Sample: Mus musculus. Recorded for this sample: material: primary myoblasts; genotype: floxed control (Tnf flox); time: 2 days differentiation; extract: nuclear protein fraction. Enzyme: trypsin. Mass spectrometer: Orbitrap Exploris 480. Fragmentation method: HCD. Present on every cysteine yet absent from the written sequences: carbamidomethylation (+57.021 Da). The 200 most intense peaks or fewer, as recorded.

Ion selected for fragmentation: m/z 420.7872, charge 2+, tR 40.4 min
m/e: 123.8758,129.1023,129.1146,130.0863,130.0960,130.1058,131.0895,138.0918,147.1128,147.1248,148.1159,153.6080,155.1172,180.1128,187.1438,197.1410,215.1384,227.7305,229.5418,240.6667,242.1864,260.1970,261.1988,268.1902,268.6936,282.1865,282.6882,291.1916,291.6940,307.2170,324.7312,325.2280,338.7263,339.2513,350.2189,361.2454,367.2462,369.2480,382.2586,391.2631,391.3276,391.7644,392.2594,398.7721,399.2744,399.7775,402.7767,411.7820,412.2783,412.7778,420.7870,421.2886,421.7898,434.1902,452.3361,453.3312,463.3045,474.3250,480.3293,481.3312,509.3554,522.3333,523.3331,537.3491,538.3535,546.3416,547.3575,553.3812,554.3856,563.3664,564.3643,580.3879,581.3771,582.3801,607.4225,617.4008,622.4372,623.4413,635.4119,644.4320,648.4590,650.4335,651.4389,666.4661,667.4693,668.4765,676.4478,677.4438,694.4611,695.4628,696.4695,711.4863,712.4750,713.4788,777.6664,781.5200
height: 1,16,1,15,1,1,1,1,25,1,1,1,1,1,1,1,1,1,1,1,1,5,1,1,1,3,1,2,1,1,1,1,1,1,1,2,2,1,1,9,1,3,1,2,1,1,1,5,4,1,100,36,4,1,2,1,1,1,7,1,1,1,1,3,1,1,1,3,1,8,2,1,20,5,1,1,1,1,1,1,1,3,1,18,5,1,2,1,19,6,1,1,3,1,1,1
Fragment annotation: y1 +K 147.11, y2 +L 260.20, y3 +T 361.25, y4 +L 474.33, b3 +PRI 367.25, b4 +L 480.33, b4^2+ 240.67, b5 +T 581.38, b5^2+ 291.19, b6 +L 694.46, y1-H2O 129.10, y1-NH3 130.09, y2-H2O 242.19, b3-NH3 350.22, b4-NH3 463.30, b5-H2O 563.37, b5-H2O^2+ 282.19, b6-H2O 676.45, b6-H2O^2+ 338.73, a3 339.25, a4 452.34, a5 553.38, a6 666.47, precursor-H2O^2+ 411.78, precursor-NH3^2+ 412.28, precursor^2+ 420.79, int. LT-CO 187.14, int. LT 215.14, imm(R) 129.11, y1-NH3 isotope 131.09, y1 isotope 148.12, y2 isotope 261.20, b5-H2O^2+ isotope 282.69, b5^2+ isotope 291.69, precursor-NH3^2+ isotope 412.78, precursor^2+ isotope 421.29, precursor^2+ 2nd isotope 421.79, b4 isotope 481.33, a5 isotope 554.39, b5-H2O isotope 564.36, b5 isotope 582.38, a6 isotope 667.47, a6 2nd isotope 668.48, b6 isotope 695.46, b6 2nd isotope 696.47
Best candidate: PRILTLK
How sure: 80%
Next best: nothing close
Measured neutral mass: 839.560 Da